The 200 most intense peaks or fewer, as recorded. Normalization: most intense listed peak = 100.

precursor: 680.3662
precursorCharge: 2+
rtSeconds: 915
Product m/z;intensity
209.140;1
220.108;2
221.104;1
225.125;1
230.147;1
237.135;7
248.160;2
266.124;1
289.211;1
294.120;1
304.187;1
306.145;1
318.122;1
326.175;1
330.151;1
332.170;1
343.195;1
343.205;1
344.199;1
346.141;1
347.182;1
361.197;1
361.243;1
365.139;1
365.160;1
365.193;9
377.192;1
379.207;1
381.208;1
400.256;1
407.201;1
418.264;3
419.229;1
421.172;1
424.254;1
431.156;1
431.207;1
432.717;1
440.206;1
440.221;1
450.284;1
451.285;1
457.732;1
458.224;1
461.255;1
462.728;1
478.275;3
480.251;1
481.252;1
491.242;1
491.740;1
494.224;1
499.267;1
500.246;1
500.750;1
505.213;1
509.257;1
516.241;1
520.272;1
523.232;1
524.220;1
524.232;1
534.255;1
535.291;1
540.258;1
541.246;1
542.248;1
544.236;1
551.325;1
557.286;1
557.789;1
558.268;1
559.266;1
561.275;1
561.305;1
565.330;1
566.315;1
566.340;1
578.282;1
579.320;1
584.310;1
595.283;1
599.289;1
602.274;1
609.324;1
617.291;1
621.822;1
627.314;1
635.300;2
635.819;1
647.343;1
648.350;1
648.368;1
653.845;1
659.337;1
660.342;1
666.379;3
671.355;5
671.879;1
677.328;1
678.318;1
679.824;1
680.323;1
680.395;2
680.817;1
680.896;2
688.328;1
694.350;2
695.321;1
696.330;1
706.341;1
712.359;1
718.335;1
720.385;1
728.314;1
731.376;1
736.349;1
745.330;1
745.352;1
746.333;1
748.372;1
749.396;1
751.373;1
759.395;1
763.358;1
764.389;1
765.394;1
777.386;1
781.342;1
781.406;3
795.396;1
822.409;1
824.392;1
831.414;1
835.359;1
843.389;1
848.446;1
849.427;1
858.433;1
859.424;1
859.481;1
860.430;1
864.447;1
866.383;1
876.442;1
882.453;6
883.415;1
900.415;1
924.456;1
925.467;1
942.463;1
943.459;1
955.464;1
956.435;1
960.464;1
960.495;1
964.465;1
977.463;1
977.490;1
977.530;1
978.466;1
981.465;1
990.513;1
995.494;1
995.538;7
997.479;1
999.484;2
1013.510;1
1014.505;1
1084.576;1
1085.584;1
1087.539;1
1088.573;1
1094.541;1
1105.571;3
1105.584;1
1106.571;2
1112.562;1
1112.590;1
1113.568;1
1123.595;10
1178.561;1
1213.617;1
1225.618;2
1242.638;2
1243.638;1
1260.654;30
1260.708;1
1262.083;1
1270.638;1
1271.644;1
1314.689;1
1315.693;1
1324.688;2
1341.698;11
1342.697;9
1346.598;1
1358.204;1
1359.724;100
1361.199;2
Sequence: VHQLTDTFGLTK - firm, 99%
Monoisotopic mass: 1358.7194 Da | Share of listed intensity explained: 75% | Backbone bonds with an ion: 11 of 11 | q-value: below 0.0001 | Protein: Chaperone protein ClpB (clpB, B2UQD4) | Location: 121-132 | Residues the ladder does not order: none
Ions assigned: 248.16 is y2+, 361.24 is y3+, 418.26 is y4+, 565.33 is y5+, 666.38 is y6+, 781.41 is y7+, 882.45 is y8+, 995.54 is y9+, 1123.60 is y10+, 1260.65 is y11+, 237.14 is b2+, 365.19 is b3+, 478.28 is b4+, 579.32 is b5+, 694.35 is b6+, 795.40 is b7+, 942.46 is b8+, 999.48 is b9+, 500.25 is b9++, 1112.56 is b10+, 1213.62 is b11+, 230.15 is y2-H2O+, 400.26 is y4-H2O+, 648.37 is y6-H2O+, 864.45 is y8-H2O+, 977.53 is y9-H2O+, 1105.58 is y10-H2O+, 1242.64 is y11-H2O+, 621.82 is y11-H2O++, 347.18 is b3-H2O+, 677.33 is b6-NH3+, 777.39 is b7-H2O+, 924.46 is b8-H2O+, 462.73 is b8-H2O++, 491.24 is b9-H2O++, 209.14 is a2+, 450.28 is a4+, 551.33 is a5+, 1084.58 is a10+, 671.36 is p-H2O++, 1359.72 is p+, 266.12 is internal-HQ, 306.15 is internal-TFG, 343.20 is internal-QLT, 379.21 is internal-HQL, 419.23 is internal-TFGL, 421.17 is internal-DTFG, 458.22 is internal-QLTD, 480.25 is internal-HQLT, 451.29 is a4+ iso1, 491.74 is b9-H2O++ iso1, 500.75 is b9++ iso1, 943.46 is b8+ iso1, 1085.58 is a10+ iso1, 1113.57 is b10+ iso1, 1243.64 is y11-H2O+ iso1

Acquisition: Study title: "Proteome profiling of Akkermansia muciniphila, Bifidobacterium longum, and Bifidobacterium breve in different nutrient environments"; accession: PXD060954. Origin (species): Akkermansia muciniphila ATCC BAA-835. Experimental condition: strain: ATCC BAA-835; treatment: monoculture; medium: BHI base medium; material: cell pellet; time: 24 h. The proteins had been digested by trypsin. Data acquired on timsTOF Pro.